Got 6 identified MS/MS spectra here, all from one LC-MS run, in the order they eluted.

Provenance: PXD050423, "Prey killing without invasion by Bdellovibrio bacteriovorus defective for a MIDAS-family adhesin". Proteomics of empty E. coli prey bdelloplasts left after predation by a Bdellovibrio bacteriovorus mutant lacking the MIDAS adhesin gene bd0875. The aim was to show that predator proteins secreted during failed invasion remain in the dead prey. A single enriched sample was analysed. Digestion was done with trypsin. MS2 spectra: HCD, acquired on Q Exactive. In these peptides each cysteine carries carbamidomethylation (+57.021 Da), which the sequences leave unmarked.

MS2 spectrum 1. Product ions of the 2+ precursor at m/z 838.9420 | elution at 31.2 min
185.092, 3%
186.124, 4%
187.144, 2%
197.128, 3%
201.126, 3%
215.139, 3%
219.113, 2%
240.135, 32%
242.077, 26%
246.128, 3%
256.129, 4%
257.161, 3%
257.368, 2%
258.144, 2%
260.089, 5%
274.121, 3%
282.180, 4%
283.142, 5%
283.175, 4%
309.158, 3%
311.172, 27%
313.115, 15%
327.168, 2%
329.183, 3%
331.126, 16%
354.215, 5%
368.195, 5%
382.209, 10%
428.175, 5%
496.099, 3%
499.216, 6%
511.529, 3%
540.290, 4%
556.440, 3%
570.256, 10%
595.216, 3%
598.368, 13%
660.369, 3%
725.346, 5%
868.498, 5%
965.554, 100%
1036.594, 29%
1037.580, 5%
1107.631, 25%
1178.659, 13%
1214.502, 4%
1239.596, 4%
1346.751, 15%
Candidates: {"[Carbamyl]-ESAPAAAAPAAQPALAAR": 0.90}
Error: +3.1 ppm; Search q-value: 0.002
Fragment ions: int(APA) = 240.14, b2-H2O = 242.08, int(SAP) = 256.13, b2 = 260.09, int(PAL) = 282.18, int(APAA) = 311.17, b3-H2O = 313.12, int(SAPA) = 327.17, b3 = 331.13, int(PAAQ) = 368.20, int(PAAAA) = 382.21, b4 = 428.18, b5 = 499.22, b6 = 570.26, y6 = 598.37, y9 = 868.50, y10 = 965.55, y11 = 1036.59, y12 = 1107.63, y13 = 1178.66, y15 = 1346.75

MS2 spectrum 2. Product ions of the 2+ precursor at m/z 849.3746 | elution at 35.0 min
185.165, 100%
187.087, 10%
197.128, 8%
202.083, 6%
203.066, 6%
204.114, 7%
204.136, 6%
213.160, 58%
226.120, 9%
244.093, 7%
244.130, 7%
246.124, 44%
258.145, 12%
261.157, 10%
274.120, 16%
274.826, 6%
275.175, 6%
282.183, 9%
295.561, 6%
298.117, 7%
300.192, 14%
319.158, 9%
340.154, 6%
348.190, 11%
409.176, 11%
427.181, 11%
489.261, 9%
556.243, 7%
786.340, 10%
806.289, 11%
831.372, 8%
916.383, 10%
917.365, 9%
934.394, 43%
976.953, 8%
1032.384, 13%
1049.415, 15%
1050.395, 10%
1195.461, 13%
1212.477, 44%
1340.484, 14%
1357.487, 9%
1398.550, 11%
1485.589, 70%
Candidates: {"LVSWYDNETGYSNK plus a sodium ion in place of a proton (+21.982 Da), site not determined": 0.90}
Fragment ions: a2 = 185.17, int(SN) = 202.08, b2 = 213.16, y2-NH3 = 244.13, int(SW-CO) = 246.12, y2 = 261.16, int(SW) = 274.12, b3-H2O = 282.18, b3 = 300.19, y3 = 348.19, int(TGYS) = 409.18, y8-H2O = 916.38, y8-NH3 = 917.37, y8 = 934.39, y9-NH3 = 1032.38, y9 = 1049.42, y10-NH3 = 1195.46, y10 = 1212.48, y11 = 1398.55, y12 = 1485.59

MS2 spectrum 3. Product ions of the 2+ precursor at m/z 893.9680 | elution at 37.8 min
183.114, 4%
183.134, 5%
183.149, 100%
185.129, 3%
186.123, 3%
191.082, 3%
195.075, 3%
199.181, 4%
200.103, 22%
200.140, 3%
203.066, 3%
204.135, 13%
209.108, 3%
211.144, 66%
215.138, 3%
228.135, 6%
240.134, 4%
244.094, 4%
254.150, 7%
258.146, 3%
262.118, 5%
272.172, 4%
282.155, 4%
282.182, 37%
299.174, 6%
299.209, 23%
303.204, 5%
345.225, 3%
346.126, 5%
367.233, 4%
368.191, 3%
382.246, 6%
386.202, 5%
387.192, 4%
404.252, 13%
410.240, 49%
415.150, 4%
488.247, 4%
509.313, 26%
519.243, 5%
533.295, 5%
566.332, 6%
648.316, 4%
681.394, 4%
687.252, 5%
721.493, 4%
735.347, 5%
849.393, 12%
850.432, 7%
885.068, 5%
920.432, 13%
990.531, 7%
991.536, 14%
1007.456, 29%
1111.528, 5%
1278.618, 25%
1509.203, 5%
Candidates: {"[Delta:H(2)C(2)]-AIAQVGTISANSDETVGK": 0.90}
Error: +5.9 ppm; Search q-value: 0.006
Fragment ions: a2 = 183.15, int(IA) = 185.13, y2-H2O = 186.12, int(AQ) = 200.10, int(QV-CO) = 200.14, int(SD) = 203.07, y2 = 204.14, b2 = 211.14, int(TI) = 215.14, int(QV) = 228.14, int(VGT-H2O) = 240.13, int(VGT) = 258.15, b3 = 282.18, int(AQV) = 299.17, y3 = 303.20, int(DET) = 346.13, a4 = 382.25, int(QVGT) = 386.20, y4 = 404.25, b4 = 410.24, b5 = 509.31, y5 = 533.30, b6 = 566.33, y6 = 648.32, y7 = 735.35, y8 = 849.39, y9 = 920.43, y10 = 1007.46, y13 = 1278.62

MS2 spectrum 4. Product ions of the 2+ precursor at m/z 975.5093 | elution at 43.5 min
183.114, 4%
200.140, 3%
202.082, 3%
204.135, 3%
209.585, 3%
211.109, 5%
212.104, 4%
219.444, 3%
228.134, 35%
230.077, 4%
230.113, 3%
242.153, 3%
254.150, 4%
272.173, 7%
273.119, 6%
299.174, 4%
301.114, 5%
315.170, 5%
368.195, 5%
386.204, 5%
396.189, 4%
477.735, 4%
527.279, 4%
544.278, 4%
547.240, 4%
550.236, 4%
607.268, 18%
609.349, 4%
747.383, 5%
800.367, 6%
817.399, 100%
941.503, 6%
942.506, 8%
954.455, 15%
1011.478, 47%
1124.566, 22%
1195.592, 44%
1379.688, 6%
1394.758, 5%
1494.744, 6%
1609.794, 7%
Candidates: {"INLN[Deamidated]GGAIALGHPLGCSGAR with an M+1 precursor": 0.90}
Fragment ions: a2 = 200.14, b2-NH3 = 211.11, b2 = 228.13, int(N[Deamidated]GG) = 230.08, int(N[Deamidated]GGA) = 301.11, y5 = 550.24, y6 = 607.27, y16^2 = 747.38, y8-NH3 = 800.37, y8 = 817.40, y9 = 954.46, y10 = 1011.48, y11 = 1124.57, y12 = 1195.59

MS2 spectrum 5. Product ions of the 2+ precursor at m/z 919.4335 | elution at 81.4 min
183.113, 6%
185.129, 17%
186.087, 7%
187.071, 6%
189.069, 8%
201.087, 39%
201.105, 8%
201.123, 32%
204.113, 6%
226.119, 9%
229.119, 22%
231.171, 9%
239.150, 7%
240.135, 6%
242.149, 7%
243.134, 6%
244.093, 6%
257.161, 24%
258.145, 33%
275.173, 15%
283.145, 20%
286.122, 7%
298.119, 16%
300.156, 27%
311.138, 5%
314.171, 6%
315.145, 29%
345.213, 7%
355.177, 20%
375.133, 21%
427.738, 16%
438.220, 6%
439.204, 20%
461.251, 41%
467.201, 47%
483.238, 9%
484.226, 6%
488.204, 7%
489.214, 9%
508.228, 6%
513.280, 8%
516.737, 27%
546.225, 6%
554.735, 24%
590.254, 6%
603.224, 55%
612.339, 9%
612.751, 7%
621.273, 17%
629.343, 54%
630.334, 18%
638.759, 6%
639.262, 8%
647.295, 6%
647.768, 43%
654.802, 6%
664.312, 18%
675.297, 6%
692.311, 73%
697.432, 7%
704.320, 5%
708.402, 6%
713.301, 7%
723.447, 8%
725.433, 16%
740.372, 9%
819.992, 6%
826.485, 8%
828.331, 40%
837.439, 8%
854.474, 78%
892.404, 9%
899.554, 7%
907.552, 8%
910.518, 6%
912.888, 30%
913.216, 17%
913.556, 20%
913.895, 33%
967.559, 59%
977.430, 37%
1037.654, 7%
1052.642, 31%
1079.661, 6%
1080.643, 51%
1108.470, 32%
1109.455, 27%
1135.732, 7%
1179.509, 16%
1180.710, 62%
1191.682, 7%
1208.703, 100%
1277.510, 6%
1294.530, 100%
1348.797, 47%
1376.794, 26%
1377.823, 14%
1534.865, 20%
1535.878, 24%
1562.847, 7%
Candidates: {"ANSGHPGAPMGMADIAEVL": 0.99}
Error: +1.4 ppm; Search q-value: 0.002; Cleavage: one end was not made by the enzyme
Fragment ions: b2 = 186.09, int(PGA) = 226.12, y2 = 231.17, int(PMG) = 286.12, int(ADI) = 300.16, int(IAE) = 314.17, int(GMAD) = 375.13, a5 = 439.20, b5 = 467.20, b11^2 = 489.21, b12-NH3^2 = 546.23, b12^2 = 554.74, b13^2 = 590.25, int(PMGMAD) = 603.22, b7 = 621.27, b14-H2O^2 = 638.76, b14-NH3^2 = 639.26, b14^2 = 647.77, a8 = 664.31, b8 = 692.31, b15^2 = 704.32, b11 = 977.43, b12 = 1108.47, b13 = 1179.51, b14-NH3 = 1277.51, b14 = 1294.53

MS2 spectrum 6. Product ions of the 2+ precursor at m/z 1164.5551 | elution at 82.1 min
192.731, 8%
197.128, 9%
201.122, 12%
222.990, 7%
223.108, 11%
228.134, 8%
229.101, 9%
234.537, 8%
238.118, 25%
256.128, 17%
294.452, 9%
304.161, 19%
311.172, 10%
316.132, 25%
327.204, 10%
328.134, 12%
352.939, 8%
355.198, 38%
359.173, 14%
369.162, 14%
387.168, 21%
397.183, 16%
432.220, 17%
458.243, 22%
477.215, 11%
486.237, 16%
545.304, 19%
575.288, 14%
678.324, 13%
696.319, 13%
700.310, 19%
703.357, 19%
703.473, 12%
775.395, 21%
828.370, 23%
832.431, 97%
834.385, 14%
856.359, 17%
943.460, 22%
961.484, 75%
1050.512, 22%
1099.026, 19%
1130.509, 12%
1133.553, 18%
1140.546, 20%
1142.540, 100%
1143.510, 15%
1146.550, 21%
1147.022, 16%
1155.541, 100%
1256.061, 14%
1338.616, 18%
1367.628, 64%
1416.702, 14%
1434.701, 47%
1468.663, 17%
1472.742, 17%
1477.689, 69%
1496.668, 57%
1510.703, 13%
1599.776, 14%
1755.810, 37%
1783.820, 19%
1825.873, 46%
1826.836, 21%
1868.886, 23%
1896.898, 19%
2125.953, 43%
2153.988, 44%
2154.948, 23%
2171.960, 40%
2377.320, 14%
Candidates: {"MPSAVGYQPTLAEEMGVLQER + a sodium ion in place of a proton (+21.982 Da) (site open)": 0.90}
Fragment ions: int(AVG) = 228.13, b2 = 229.10, int(PSA-H2O) = 238.12, int(PSA) = 256.13, y2 = 304.16, b3 = 316.13, int(PSAV) = 355.20, a4 = 359.17, b4-H2O = 369.16, b4 = 387.17, y3 = 432.22, a5 = 458.24, b5 = 486.24, y4 = 545.30, y7 = 832.43, b8 = 834.39, y8-H2O = 943.46, y8 = 961.48, y19^2 = 1050.51, y20^2 = 1099.03, parent-H2O^2 = 1155.54, b13 = 1367.63, y13-NH3 = 1477.69, b14 = 1496.67, a17 = 1755.81, b17 = 1783.82, a18 = 1868.89, b18 = 1896.90, b20 = 2153.99